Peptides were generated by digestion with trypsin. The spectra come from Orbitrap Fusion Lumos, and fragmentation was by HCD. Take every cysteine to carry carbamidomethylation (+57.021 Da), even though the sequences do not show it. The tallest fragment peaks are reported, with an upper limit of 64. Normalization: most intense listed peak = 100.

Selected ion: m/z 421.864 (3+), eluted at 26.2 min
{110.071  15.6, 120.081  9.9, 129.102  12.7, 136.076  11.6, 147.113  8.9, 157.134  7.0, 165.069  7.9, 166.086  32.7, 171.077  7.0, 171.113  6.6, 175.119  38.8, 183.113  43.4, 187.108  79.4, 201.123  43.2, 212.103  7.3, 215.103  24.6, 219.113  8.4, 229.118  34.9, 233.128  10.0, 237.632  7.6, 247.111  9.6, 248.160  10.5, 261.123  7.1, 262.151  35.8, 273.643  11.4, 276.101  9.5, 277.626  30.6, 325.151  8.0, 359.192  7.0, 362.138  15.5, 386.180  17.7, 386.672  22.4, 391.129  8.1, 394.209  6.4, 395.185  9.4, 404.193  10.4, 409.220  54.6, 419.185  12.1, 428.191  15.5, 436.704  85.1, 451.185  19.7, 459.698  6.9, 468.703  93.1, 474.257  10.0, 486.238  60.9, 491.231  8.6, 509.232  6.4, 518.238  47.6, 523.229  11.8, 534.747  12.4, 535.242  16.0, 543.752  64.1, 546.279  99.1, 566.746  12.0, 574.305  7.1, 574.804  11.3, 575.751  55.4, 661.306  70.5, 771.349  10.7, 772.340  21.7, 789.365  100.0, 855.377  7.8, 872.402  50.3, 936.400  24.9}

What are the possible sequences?
LDVM[+15.9949]QDHFSR - firm

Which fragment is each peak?
110.071: imm(H); 120.081: imm(F); 175.119: y1; 187.108: int DV-28; 201.123: a2; 215.103: int DV; 229.118: b2; 247.111: int VM[+15.9949]; 262.151: y2; 273.643: y4^2; 276.101: int M[+15.9949]Q; 362.138: int DVM[+15.9949]; 386.180: y6-18^2; 386.672: y6-17^2; 391.129: int M[+15.9949]QD; 395.185: y6^2; 409.220: y3; 419.185: b7-18^2; 428.191: b7^2; 436.704: y7-64^2; 459.698: y7-18^2; 468.703: y7^2; 486.238: y8-64^2; 509.232: y8-18^2; 518.238: y8^2; 543.752: y9-64^2; 546.279: y4; 566.746: y9-18^2; 575.751: y9^2; 661.306: y5; 771.349: y6-18; 772.340: y6-17; 789.365: y6; 872.402: y7-64; 936.400: y7

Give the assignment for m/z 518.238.
The peak at m/z 518.238 belongs to y8^2, i.e. the last 8 residues (VMQDHFSR), charge 2+.

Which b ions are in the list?
b2 and b7.

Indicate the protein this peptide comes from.
Clusterin (CLU, P10909), residues 173 to 182.

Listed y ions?
y1, y2, y3, y4, y5, y6, y7, y8 and y9.